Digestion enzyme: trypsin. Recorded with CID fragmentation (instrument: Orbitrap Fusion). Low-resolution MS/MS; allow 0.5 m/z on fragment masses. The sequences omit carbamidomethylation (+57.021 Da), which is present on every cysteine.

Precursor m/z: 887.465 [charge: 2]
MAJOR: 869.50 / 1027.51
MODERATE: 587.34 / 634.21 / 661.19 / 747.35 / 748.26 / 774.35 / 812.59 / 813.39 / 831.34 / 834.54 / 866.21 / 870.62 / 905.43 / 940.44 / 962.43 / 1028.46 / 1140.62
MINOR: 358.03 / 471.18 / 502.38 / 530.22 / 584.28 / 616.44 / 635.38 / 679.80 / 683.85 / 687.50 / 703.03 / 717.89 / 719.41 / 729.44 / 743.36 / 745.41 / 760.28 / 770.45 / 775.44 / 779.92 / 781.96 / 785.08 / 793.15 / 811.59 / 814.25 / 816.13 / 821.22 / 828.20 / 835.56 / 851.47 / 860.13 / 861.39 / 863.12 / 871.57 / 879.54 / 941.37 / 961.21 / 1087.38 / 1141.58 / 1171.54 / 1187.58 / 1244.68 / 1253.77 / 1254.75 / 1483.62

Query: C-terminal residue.
K (lysine).

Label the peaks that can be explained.
mz,ion
530.22,y6
587.34,y7
812.59,y9
869.50,y10
940.44,y11
1027.51,y12
1140.62,y13
1253.77,y14
634.21,b5
747.35,b6
834.54,b7
905.43,b8
962.43,b9
1187.58,b11
1244.68,b12
1483.62,b15
851.47,y10-H2O
616.44,b5-H2O
729.44,b6-H2O
719.41,a6
635.38,b5 13C
835.56,b7 13C
870.62,y10 13C
941.37,y11 13C
1028.46,y12 13C
1141.58,y13 13C
1254.75,y14 13C

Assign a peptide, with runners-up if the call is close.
{"LYDELISAGPQGPAAGSK": 0.99}

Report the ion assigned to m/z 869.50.
m/z 869.50 is y10: the last 10 residues (GPQGPAAGSK), charge 1+.

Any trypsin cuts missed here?
None were missed.